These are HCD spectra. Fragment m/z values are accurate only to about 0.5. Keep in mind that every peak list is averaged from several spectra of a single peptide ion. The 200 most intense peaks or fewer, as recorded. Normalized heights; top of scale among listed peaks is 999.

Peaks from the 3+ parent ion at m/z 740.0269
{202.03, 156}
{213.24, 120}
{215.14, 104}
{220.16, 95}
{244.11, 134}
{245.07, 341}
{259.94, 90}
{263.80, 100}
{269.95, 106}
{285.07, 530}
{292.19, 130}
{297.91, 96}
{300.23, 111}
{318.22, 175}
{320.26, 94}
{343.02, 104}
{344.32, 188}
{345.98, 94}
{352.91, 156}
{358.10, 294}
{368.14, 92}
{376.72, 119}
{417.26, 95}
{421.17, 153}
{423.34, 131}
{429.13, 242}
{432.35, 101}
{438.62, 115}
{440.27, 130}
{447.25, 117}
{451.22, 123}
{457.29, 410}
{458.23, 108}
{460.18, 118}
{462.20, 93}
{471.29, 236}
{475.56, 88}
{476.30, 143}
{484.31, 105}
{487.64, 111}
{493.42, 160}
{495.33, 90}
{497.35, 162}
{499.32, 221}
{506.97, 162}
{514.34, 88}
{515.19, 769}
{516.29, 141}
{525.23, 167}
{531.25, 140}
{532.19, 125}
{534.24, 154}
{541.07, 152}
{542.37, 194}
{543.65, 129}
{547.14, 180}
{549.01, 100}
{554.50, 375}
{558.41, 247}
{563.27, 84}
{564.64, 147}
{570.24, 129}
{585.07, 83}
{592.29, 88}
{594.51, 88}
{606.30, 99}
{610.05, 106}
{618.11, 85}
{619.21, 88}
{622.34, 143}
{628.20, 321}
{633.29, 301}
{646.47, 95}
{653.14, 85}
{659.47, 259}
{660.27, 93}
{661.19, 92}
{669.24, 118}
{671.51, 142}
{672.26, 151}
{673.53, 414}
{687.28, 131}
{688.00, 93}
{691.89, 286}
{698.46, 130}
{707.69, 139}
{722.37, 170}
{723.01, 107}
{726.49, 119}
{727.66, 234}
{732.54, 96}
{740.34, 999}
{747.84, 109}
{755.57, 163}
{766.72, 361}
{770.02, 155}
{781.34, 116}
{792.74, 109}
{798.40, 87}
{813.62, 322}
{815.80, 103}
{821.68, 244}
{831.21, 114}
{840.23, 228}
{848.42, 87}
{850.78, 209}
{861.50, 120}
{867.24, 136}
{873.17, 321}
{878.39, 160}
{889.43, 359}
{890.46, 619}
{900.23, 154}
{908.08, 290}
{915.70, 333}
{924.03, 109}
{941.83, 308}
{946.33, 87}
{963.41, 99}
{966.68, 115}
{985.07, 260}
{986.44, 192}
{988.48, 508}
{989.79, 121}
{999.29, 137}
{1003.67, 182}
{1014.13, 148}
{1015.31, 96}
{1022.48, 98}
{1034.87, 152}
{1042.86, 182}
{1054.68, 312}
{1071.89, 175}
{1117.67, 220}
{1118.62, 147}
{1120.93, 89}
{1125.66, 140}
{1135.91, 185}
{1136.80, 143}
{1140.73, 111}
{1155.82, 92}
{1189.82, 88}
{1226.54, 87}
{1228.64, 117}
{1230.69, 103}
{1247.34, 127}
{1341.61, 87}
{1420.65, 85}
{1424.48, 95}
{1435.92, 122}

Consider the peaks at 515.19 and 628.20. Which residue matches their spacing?
For a gap of 113.01, the match is leucine or isoleucine (L/I), with residue mass 113.08.

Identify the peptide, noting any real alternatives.
NENVLVGFDELVNFITEEH
How sure: confident

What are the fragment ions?
285.07 = y2 +EH, 515.19 = y4 +TE, 628.20 = y5 +I, 889.43 = y7 +NF, 673.53 = y11^2+, 244.11 = b2 +NE, 358.10 = b3 +N, 457.29 = b4 +V, 570.24 = b5 +L, 669.24 = b6 +V, 722.37 = b13^2+, 988.48 = y8 or b9, 458.23 = b4 isotope, 516.29 = y4 isotope

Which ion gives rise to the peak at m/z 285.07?
Ion y2 is the peak at m/z 285.07: the last 2 residues (EH), charge 1+.

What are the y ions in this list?
y2, y4, y5, y7 and y11.

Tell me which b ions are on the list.
b2, b3, b4, b5, b6 and b13.